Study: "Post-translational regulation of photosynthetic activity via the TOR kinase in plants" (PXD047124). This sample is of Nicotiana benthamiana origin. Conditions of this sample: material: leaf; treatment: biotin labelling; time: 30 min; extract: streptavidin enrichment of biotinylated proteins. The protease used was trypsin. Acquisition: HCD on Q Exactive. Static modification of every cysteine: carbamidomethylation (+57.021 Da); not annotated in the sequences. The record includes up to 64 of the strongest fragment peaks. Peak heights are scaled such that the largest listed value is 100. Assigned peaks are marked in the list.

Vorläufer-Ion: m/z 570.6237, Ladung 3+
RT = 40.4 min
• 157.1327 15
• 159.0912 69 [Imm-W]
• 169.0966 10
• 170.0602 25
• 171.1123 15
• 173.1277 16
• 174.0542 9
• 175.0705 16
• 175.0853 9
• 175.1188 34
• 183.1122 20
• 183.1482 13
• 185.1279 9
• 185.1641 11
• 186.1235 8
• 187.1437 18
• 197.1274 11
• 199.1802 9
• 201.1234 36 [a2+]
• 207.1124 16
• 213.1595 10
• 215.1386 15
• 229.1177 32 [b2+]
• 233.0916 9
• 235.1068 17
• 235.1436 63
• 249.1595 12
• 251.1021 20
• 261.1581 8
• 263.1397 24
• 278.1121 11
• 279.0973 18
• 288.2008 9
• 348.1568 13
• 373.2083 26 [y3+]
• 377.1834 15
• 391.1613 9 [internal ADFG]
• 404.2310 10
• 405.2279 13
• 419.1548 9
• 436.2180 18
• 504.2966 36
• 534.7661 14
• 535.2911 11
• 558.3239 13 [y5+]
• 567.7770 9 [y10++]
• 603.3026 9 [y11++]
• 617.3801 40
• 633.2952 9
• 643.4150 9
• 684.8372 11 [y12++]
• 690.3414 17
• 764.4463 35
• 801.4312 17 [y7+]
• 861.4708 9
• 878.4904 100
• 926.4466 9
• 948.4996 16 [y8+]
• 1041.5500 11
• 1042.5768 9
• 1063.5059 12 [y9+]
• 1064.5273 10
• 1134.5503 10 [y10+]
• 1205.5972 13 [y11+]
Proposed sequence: LDLYAADFGWGKPEK
Est. probability: 99%
Also possible: nothing close
Calculated monoisotopic mass: 1708.8461 Da | Precursor mass error: +1.9 ppm | Share of listed intensity explained: 24% | Cleavages seen: 9 of 14 | Measured neutral mass: 1708.849 Da
Likely also present: VYNFIVMVR (2+, m/z 570.82): 175.1188 -> y1+ | 263.1397 -> b2+ | 377.1834 -> b3+ | 405.2279 -> y3+ | 504.2966 -> y4+ | 617.3801 -> y5+ | 764.4463 -> y6+ | 878.4904 -> y7+ | 1041.5500 -> y8+